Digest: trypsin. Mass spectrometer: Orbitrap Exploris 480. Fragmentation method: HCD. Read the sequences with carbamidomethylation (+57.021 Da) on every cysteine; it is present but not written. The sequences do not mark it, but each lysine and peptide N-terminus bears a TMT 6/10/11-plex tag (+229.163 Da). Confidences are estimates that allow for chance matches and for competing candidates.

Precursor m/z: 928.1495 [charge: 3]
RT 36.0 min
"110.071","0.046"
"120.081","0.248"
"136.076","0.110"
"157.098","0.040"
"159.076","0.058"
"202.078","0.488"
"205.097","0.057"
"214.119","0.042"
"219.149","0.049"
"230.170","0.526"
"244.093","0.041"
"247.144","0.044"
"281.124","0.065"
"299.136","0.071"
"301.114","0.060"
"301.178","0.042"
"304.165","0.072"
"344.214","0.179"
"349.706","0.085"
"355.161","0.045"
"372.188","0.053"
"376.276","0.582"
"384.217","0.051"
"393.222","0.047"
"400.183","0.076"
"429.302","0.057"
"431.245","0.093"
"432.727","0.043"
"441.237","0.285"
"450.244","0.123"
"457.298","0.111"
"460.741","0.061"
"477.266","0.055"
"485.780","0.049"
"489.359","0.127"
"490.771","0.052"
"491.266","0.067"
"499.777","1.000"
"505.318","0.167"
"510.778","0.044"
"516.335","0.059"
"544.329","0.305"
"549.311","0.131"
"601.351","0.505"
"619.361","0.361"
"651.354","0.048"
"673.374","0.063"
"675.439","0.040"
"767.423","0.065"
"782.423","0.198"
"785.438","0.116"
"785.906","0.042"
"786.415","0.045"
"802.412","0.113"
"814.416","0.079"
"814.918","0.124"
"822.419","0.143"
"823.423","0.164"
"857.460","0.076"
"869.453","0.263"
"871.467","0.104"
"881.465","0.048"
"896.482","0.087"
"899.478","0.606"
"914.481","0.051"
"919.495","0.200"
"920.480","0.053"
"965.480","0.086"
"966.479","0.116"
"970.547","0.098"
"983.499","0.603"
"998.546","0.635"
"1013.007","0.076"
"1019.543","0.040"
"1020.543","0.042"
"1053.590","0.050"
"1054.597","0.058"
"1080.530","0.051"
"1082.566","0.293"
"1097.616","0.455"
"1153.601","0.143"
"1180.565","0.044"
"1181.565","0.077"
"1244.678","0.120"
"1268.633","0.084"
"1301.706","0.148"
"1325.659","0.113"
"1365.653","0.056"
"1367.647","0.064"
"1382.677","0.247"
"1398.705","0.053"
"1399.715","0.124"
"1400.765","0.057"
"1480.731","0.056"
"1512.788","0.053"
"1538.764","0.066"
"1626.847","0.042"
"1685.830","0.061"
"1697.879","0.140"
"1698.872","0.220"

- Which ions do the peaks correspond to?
  y1 376.28, y2 505.32, y3 619.36, y4 782.42, y5 869.45, y6 983.50, y7 1082.57, y8 1153.60, y9 1268.63, y10 1325.66, y11 1382.68, y13 1538.76, y14 1685.83, b2 431.25, b3 544.33, b4 601.35, b6 785.44, b7 899.48, b8 998.55, b9 1097.62, b10 1244.68, b11 1301.71, b12 1400.77, y3-H2O^2 301.18, y6-H2O 965.48, y6-NH3 966.48, y11-NH3 1365.65, b6-H2O 767.42, b7-H2O 881.47, a3 516.34, a8 970.55, internal GV 157.10, internal FG 205.10, internal NV 214.12, internal VF-CO 219.15, internal NE 244.09, internal VF 247.14, internal PSN-H2O 281.12, internal PSN 299.14, internal GGN(+0.98)A 301.11, internal VFG 304.17, internal AVNS 372.19, internal N(+0.98)AVN 400.18, Imm-F 120.08, Imm-Y 136.08, whole tag 230.17

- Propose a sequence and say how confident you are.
  SNLGPSNVVFGVGGN(+0.98)AVNSYNEK
Match probability: 98%

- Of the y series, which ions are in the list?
  y1, y2, y3, y4, y5, y6, y7, y8, y9, y10, y11, y13 and y14.

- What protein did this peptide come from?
  T9SS type A sorting domain-containing protein (EU348_20210, A0A411DSN7, Chryseobacterium indologenes), residues 234 to 256.